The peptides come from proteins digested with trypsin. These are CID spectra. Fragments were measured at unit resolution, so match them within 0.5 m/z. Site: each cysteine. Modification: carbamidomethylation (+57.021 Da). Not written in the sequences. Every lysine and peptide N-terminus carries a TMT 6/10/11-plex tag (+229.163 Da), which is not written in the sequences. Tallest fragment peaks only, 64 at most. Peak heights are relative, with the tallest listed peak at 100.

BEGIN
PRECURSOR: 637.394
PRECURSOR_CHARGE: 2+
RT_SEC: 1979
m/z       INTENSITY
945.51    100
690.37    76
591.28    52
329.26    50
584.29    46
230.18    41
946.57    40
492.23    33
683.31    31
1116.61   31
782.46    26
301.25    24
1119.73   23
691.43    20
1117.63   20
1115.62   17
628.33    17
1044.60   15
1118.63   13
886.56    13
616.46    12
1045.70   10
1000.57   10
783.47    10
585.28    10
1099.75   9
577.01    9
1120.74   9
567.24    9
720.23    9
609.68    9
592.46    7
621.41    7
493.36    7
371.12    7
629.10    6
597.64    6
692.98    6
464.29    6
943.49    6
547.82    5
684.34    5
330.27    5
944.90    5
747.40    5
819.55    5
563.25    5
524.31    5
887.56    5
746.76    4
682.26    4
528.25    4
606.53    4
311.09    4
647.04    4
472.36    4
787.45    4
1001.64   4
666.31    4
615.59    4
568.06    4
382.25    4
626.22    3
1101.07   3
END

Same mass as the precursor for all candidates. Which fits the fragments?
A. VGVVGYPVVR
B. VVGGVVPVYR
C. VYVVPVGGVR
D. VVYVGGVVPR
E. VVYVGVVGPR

C, i.e. VYVVPVGGVR.

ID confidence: 0.99
Ion assignments: 584.29 = y6, 683.31 = y7, 782.46 = y8, 945.51 = y9, 329.26 = b1, 492.23 = b2, 591.28 = b3, 690.37 = b4, 787.45 = b5, 886.56 = b6, 943.49 = b7, 1000.57 = b8, 1099.75 = b9, 371.12 = y4-NH3, 567.24 = y6-NH3, 666.31 = y7-NH3, 301.25 = a1, 464.29 = a2, 563.25 = a3, 628.33 = prec-H2O^2+, 493.36 = b2 isotope, 568.06 = y6-NH3 isotope, 585.28 = y6 isotope, 592.46 = b3 isotope, 684.34 = y7 isotope, 691.43 = b4 isotope, 783.47 = y8 isotope, 887.56 = b6 isotope, 946.57 = y9 isotope, 1001.64 = b8 isotope